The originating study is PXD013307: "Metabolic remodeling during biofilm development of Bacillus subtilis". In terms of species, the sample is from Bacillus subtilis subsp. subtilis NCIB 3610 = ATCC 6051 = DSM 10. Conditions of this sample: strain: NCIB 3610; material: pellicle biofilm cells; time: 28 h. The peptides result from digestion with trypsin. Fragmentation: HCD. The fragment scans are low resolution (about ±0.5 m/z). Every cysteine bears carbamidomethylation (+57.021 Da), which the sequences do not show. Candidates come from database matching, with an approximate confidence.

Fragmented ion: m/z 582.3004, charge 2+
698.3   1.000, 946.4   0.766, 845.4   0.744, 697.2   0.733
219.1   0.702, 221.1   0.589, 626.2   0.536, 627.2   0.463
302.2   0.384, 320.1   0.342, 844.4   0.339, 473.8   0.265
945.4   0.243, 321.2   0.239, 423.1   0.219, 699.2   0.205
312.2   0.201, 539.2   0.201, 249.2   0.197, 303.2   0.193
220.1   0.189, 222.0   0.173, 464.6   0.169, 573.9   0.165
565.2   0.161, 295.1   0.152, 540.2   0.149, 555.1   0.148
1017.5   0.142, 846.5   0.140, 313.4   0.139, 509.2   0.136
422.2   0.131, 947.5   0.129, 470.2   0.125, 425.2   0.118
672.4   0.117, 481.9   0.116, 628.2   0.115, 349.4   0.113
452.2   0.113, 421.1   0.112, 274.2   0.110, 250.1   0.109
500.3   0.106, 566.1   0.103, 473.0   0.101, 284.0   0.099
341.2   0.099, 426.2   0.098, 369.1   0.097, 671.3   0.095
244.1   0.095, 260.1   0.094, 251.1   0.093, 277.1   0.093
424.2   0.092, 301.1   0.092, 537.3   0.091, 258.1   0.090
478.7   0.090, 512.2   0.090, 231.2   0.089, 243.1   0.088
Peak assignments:
219.1	b2
312.2	y2
320.1	b3
425.2	y3
539.2	y4
626.2	y5
697.2	y6
844.4	y7
945.4	y8
Potential peptides:
1) FATFASNIHR - 99%
Chemical formula: C53H78N16O14
Calculated monoisotopic mass: 1162.5883 Da
Matched intensity: 25%
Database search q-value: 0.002
Protein's organism: Bacillus subtilis
Observed mass: 1162.586 Da
Specificity: one end was not made by the enzyme